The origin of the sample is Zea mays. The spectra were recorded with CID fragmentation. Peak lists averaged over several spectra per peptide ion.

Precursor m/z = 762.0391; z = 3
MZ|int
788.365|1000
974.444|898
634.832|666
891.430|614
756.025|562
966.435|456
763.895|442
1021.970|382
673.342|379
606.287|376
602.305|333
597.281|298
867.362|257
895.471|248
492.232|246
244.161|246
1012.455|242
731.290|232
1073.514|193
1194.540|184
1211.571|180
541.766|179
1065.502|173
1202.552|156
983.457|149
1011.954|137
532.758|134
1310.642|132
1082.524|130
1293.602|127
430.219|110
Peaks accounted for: y2 244.161 | y4 430.219 | b8^2 492.232 | b9-H2O^2 532.758 | b9^2 541.766 | b10-H2O^2 597.281 | y6 602.305 | b10^2 606.287 | y7 673.342 | precursor-H2O^3 756.025 | y8 788.365 | b7-NH3 867.362 | b8-NH3 966.435 | y9 974.444 | b8 983.457 | b18-H2O^2 1011.954 | b18-NH3^2 1012.455 | y18^2 1021.970 | b9-NH3 1065.502 | y10 1073.514 | b9 1082.524 | b10-NH3 1194.540 | y11 1202.552 | b10 1211.571 | b11-NH3 1293.602 | b11 1310.642
Candidate sequences:
#1 QIC[Carbamidomethyl]NRPDVVEVWDATAADPK | confident
Elemental formula: C98H154N28O33S | Matched intensity: 78% | Order not fixed by the main ion series: Q1-I2, C3-V8, T15-A16, A17-D18, P19-K20